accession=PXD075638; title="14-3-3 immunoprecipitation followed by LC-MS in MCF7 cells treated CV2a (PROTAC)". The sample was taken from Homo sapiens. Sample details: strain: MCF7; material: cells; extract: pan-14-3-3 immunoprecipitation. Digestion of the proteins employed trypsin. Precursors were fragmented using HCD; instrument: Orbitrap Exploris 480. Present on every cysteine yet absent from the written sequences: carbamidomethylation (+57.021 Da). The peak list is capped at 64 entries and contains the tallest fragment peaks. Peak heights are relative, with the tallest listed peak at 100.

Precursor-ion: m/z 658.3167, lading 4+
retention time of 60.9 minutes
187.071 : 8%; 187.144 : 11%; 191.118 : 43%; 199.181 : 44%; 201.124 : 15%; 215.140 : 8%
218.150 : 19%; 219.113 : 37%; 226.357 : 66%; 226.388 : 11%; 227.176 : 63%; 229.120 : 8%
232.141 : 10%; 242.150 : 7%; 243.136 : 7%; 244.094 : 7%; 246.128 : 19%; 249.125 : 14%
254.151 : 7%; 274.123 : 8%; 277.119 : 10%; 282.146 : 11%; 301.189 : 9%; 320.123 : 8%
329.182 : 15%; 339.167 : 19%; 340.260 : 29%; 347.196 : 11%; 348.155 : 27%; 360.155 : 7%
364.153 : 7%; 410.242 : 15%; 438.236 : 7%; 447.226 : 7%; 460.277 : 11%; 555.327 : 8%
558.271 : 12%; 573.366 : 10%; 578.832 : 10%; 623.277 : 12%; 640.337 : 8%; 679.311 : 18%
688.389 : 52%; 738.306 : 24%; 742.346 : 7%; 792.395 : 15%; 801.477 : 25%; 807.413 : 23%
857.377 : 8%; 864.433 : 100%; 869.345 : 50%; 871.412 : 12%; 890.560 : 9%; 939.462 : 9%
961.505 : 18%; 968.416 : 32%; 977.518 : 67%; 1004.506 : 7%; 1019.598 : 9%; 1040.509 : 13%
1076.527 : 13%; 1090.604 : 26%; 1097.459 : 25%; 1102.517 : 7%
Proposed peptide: EGLGVNEVHYVDNQDCIDLIEAK [very likely]
Modifications: only the fixed ones | Chemical formula: C112H176N30O41S | Theoretical neutral mass: 2629.2330 Da | Share of listed intensity explained: 19% | Backbone bonds with an ion: 9 of 22 | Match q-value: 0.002 | Taxon: Homo sapiens | Measured neutral mass: 2629.238 Da | Residues the ladder does not order: E1-G2, L3-Q14, A22-K23
Explained peaks:
218.15,y2
347.20,y3
460.28,y4
573.37,y5
688.39,y6
801.48,y7
961.51,y8
1076.53,y9
187.07,b2
201.12,y2-NH3
329.18,y3-H2O
282.15,b3-H2O
339.17,b4-H2O
438.24,b5-H2O
Another precursor seems to contribute: AFEVMDEFDGR/2 at m/z 658.28, with b2 219.11, y2 232.14, b3 348.16, b4 447.23, y5 623.28, y6 738.31, y7 869.35, y8 968.42, y9 1097.46